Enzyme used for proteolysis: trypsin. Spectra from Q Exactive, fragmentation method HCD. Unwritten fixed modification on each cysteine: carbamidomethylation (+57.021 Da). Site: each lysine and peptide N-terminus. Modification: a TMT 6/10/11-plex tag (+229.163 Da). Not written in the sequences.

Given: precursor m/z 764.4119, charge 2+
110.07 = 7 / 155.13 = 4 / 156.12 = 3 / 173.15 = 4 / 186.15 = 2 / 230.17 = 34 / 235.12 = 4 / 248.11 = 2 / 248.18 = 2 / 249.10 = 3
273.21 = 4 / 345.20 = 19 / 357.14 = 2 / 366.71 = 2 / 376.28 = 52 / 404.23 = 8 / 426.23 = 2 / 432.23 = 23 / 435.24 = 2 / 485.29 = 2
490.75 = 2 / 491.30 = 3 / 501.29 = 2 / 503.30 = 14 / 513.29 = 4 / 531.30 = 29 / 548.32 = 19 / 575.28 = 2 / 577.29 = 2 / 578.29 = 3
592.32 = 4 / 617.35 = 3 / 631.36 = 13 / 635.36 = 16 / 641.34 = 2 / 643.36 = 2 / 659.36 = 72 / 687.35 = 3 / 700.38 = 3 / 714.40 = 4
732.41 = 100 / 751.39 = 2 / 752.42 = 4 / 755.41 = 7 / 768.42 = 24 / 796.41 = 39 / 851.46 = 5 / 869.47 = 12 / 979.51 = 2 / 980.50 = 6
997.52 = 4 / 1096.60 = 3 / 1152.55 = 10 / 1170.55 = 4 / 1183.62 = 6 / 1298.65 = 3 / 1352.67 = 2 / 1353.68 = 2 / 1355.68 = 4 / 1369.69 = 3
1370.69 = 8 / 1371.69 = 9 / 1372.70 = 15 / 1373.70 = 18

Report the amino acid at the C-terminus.
It is lysine (K).

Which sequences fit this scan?
DSVQHPSGDK
Match probability: 99%

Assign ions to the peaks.
110.07 H immonium | 230.17 cleaved tag | 235.12 internal HP | 345.20 b1 | 357.14 internal PSGD | 366.71 y5 2+ | 376.28 y1 | 404.23 a2 | 426.23 y6-H2O 2+ | 432.23 b2 | 435.24 y6 2+ | 490.75 b7 2+ | 491.30 y2 | 503.30 a3 | 513.29 b3-H2O | 531.30 b3 | 548.32 y3 | 592.32 y9 2+ | 617.35 y4-H2O | 631.36 a4 | 635.36 y4 | 641.34 b4-H2O | 659.36 b4 | 714.40 y5-H2O | 732.41 y5 | 755.41 parent-H2O 2+ | 768.42 a5 | 796.41 b5 | 851.46 y6-H2O | 869.47 y6 | 979.51 y7-H2O | 980.50 b7 | 997.52 y7 | 1096.60 y8 | 1152.55 b9 | 1183.62 y9

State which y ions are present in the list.
y1, y2, y3, y4, y5, y6, y7, y8 and y9.

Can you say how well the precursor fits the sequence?
The mass error is -0.1 ppm, as the calculated m/z is 764.4120.

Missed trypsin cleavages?
Zero.

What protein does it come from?
Src kinase-associated phosphoprotein 2 (Skap2, Q920G0), residues 284 to 293.